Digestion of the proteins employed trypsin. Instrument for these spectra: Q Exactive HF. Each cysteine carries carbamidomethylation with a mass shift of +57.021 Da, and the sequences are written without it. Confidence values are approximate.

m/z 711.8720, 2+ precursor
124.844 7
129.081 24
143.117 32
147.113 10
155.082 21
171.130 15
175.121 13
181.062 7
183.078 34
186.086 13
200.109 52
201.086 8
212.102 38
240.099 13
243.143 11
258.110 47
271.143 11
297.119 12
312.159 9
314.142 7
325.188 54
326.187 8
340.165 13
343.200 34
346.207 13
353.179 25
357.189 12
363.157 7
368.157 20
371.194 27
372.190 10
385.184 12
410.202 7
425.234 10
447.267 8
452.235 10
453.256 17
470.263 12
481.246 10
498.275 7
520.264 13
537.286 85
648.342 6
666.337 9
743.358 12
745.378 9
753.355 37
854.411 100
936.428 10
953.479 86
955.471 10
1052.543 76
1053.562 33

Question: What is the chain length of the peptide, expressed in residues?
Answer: 14 residues long.

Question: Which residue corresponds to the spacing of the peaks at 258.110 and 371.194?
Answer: A residue mass of 113.084, that of leucine or isoleucine (L/I), matches the observed gap of 113.084.

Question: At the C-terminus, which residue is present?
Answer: R (arginine).

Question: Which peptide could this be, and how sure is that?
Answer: EAGIVVTSEPGHAR (firm, 99%)

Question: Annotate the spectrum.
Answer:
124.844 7 ?
129.081 24 ?
143.117 32 ?
147.113 10 ?
155.082 21 internal-PG
171.130 15 ?
175.121 13 y1
181.062 7 ?
183.078 34 b2-H2O
186.086 13 ?
200.109 52 ?
201.086 8 b2
212.102 38 ?
240.099 13 b3-H2O
243.143 11 ?
258.110 47 b3
271.143 11 ?
297.119 12 ?
312.159 9 ?
314.142 7 ?
325.188 54 ?
326.187 8 ?
340.165 13 ?
343.200 34 a4
346.207 13 ?
353.179 25 b4-H2O
357.189 12 ?
363.157 7 ?
368.157 20 ?
371.194 27 b4
372.190 10 ?
385.184 12 ?
410.202 7 ?
425.234 10 ?
447.267 8 ?
452.235 10 ?
453.256 17 ?
470.263 12 b5
481.246 10 ?
498.275 7 ?
520.264 13 y5-NH3
537.286 85 y5
648.342 6 ?
666.337 9 y6
743.358 12 ?
745.378 9 ?
753.355 37 y7
854.411 100 y8
936.428 10 ?
953.479 86 y9
955.471 10 ?
1052.543 76 y10
1053.562 33 ?

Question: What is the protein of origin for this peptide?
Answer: Aspartokinase (SPD_0377, A0A0H2ZN74, Streptococcus pneumoniae), residues 145 to 158.

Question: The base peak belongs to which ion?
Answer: That's y8 at m/z 854.411, in other words the last 8 residues (TSEPGHAR), charge 1+.

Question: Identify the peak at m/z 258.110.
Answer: That peak, m/z 258.110, is b3: the first 3 residues (EAG), charge 1+.